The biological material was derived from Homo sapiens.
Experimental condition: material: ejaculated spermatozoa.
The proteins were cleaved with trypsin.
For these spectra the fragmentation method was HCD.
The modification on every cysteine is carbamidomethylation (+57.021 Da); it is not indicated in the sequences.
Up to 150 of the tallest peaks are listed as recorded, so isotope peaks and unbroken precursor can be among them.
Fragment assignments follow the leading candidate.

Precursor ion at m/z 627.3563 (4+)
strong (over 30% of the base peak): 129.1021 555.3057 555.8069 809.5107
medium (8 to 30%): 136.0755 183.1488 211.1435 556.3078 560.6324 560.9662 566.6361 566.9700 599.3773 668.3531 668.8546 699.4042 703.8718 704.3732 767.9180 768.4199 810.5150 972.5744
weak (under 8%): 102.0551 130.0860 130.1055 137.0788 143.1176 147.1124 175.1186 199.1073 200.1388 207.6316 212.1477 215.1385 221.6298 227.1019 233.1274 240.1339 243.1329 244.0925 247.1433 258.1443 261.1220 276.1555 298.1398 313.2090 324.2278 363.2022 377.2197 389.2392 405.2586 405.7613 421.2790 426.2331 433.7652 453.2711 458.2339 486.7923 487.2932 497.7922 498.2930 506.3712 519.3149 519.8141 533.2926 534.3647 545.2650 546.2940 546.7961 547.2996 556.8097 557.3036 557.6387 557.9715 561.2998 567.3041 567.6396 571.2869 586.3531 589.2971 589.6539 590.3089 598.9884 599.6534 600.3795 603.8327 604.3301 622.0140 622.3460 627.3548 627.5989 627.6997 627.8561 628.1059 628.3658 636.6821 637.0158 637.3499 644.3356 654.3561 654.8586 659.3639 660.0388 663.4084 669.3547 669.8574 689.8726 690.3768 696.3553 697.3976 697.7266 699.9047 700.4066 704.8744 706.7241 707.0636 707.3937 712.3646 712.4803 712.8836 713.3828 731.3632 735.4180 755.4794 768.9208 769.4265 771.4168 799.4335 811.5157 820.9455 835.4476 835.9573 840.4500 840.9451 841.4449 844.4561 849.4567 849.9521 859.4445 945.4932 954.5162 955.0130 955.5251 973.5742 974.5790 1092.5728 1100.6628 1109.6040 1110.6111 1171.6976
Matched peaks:
y1 +K 147.1124
y2 +E 276.1555
y3 +I 389.2392
y5 +PL 599.3773
y7 +PL 809.5107
y7(2+) 405.2586
y8 +Y 972.5744
y8(2+) 486.7923
y9 +K 1100.6628
y10 +A 1171.6976
y10(2+) 586.3531
y12(2+) +PE 699.4042
y14(2+) +QD 820.9455
b2 +RR 313.2090
b3(2+) +E 221.6298
b6(2+) +PIT 377.2197
b7(2+) +L 433.7652
b8(2+) +Q 497.7922
b9 +D 1109.6040
b9(2+) 555.3057
b10(2+) +P 603.8327
b11(2+) +E 668.3531
b12(2+) +A 703.8718
b13(2+) +K 767.9180
b14(2+) +Y 849.4567
b14(3+) 566.6361
b15(3+) +P 598.9884
b16(2+) +L 954.5162
b16(3+) 636.6821
b18(3+) +PL 706.7241
y1-H2O 129.1021
y1-NH3 130.0860
y2-H2O 258.1443
b6-H2O 735.4180
b9-NH3 1092.5728
b9-NH3(2+) 546.7961
b14-H2O(2+) 840.4500
parent(4+) 627.3548
internal PI-CO 183.1488
internal EP-CO 199.1073
internal AK 200.1388
internal PI 211.1435
internal IT 215.1385
internal EP 227.1019
internal YP-CO 233.1274
internal IE 243.1329
internal QD 244.0925
internal YP 261.1220
internal PEA 298.1398
internal LPL 324.2278
internal AKY 363.2022
internal PLPL 421.2790
internal PEAK 426.2331
internal PLIE 453.2711
internal PLPLI 534.3647
internal PEAKY 589.2971
internal PLPLIE 663.4084
immonium E 102.0551
immonium Y 136.0755
y1-H2O+i 130.1055
immonium Y+i 137.0788
internal PI+i 212.1477
y7(2+)+i 405.7613
y8(2+)+i 487.2932
b8(2+)+i 498.2930
b9-NH3(2+)+i 547.2996
b9(2+)+i 555.8069
b9(2+)+2i 556.3078
b9(2+)+3i 556.8097
b14(3+)+i 566.9700
b14(3+)+2i 567.3041
b14(3+)+3i 567.6396
y5+i 600.3795
b10(2+)+i 604.3301
b16(3+)+i 637.0158
b16(3+)+2i 637.3499
b11(2+)+i 668.8546
b11(2+)+2i 669.3547
b11(2+)+3i 669.8574
y12(2+)+i 699.9047
y12(2+)+2i 700.4066
b12(2+)+i 704.3732
b12(2+)+2i 704.8744
b18(3+)+i 707.0636
b18(3+)+2i 707.3937
b13(2+)+i 768.4199
b13(2+)+2i 768.9208
b13(2+)+3i 769.4265
y7+i 810.5150
y7+2i 811.5157
b14-H2O(2+)+i 840.9451
b14-H2O(2+)+2i 841.4449
b14(2+)+i 849.9521
b16(2+)+i 955.0130
y8+i 973.5742
y8+2i 974.5790
b9+i 1110.6111
Leading candidate: RREPITLQDPEAKYPLPLIEK
ID confidence: 99%
Modified residues: none
Mass error: +0.2 ppm
Intensity explained: 83%
Bonds covered: 16 of 20
Protein match: NADH-cytochrome b5 reductase 2 (CYB5R2, Q6BCY4)
Protein positions: 5-25
Species: Homo sapiens
Neutral mass: 2505.396 Da
Residues whose order the peaks leave open: P4-T6, P17-L18